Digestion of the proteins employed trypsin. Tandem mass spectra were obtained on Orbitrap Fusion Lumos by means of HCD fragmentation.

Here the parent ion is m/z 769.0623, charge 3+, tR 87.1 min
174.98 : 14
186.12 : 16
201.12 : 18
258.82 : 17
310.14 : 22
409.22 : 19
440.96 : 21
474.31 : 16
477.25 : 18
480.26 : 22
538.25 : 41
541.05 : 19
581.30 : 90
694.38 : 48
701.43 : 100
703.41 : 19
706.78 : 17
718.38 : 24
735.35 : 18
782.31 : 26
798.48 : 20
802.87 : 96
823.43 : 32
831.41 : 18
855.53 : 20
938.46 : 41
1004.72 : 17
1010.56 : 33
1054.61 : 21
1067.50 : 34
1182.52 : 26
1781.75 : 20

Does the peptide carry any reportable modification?
No modifications to list.

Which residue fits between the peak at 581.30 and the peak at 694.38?
The observed gap, 113.08, agrees with the residue mass of leucine or isoleucine (L/I), 113.08.

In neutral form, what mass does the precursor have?
2304.165 Da = 3 × (m/z − 1.00728).

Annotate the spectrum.
* 409.22 = y3
* 480.26 = y4
* 581.30 = y5
* 694.38 = y6
* 823.43 = y7
* 938.46 = y8
* 1067.50 = y9
* 1182.52 = y10
* 802.87 = y14(2+)
* 474.31 = b4
* 701.43 = b7
* 798.48 = b8
* 1010.56 = b10
* 310.14 = internal-PPD
* 538.25 = internal-PPDID

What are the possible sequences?
KVFVGGLPPDIDEDEITASFR, 0.99